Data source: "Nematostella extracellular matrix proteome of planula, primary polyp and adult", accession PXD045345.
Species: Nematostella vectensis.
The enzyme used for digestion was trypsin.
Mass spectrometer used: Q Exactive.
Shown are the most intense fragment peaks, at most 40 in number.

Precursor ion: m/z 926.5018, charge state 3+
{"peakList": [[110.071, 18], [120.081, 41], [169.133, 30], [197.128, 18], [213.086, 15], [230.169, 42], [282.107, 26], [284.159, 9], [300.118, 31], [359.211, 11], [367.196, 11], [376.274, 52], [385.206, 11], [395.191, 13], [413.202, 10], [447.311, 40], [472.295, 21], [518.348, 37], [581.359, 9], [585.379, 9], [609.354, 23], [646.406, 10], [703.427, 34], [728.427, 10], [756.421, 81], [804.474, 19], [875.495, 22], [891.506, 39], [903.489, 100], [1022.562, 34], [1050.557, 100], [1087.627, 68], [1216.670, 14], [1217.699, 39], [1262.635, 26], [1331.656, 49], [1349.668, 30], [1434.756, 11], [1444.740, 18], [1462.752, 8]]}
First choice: [TMT6plex]-EIHFFFPDSIVEPVSTGQAAK[TMT6plex], 99%
Mods: a TMT 6/10/11-plex tag on the N-terminus and a TMT 6/10/11-plex tag on K21
Elemental formula: C124[13C]8H199N27[15N]2O36
Calculated monoisotopic mass: 2776.4842 Da
Mass error: -0.2 ppm
Share of listed intensity explained: 94%
Bond coverage: 18 of 20
Source protein: Nucleoside diphosphate kinase homolog 5 (NEMVEDRAFT_v1g244029, A7SAT1)
Taxon: Nematostella vectensis
Order not shown by the fragments: P7-D8, P13-V14
Marked peaks: 110.071 (immonium H); 120.081 (immonium F); 169.133 (internal PV-CO); 197.128 (internal PV); 213.086 (internal PD); 230.169 (tag ion); 282.107 (internal PDS-H2O); 284.159 (internal PVS); 300.118 (internal PDS); 359.211 (b1); 376.274 (y1); 385.206 (internal PVST); 413.202 (internal PDSI); 447.311 (y2); 472.295 (b2); 518.348 (y3); 581.359 (a3); 609.354 (b3); 646.406 (y4); 703.427 (y5); 728.427 (a4); 756.421 (b4); 804.474 (y6); 875.495 (a5); 891.506 (y7); 903.489 (b5); 1022.562 (a6); 1050.557 (b6); 1087.627 (y9); 1216.670 (y10); 1262.635 (b8); 1331.656 (b9-H2O); 1349.668 (b9); 1434.756 (a10); 1444.740 (b10-H2O); 1462.752 (b10)